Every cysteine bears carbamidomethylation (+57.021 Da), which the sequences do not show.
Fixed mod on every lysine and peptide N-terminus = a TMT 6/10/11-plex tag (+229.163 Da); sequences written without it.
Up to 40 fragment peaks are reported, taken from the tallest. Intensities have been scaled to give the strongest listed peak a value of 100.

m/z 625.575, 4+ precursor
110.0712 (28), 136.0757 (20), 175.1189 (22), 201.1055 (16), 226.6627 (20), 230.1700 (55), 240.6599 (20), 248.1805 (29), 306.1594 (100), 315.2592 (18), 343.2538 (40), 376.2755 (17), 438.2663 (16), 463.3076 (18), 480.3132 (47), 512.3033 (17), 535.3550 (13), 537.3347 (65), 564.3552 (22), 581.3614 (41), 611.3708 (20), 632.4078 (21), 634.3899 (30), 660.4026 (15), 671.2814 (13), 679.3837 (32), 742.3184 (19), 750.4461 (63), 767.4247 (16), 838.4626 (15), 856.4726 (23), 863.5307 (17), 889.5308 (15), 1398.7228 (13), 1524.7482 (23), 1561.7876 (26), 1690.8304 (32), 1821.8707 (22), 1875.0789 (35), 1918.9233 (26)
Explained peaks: y1 = 175.1189, y2 = 306.1594, y5 = 671.2814, y6 = 742.3184, y10 = 1398.7228, y11 = 1561.7876, y12 = 1690.8304, y13 = 1821.8707, y14 = 1918.9233, b1 = 343.2538, b2 = 480.3132, b2^2 = 240.6599, b3 = 581.3614, b4-H2O = 660.4026, a1 = 315.2592, immonium H = 110.0712, immonium Y = 136.0757, tag ion = 230.1700
Sequence: IHTPMEYKGELASYDMR (prob. 0.99)
Explained intensity: 51% | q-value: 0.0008 | Taxon: Homo sapiens | Order not shown by the fragments: K8-L11, S13-D15

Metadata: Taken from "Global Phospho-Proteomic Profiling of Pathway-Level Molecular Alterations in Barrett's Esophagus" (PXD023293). Source organism: Homo sapiens. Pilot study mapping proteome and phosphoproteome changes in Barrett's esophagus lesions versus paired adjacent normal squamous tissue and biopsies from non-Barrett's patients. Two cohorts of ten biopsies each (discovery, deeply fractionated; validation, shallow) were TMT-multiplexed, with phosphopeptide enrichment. Sample conditions: material: esophageal biopsy; multiplexed: Barrett's esophagus, paired adjacent normal and non-Barrett's control biopsies. The sample was digested using trypsin. Tandem mass spectra were obtained on Q Exactive HF-X. Where isotope peaks gave a fragment's charge, it was converted to its singly charged m/z.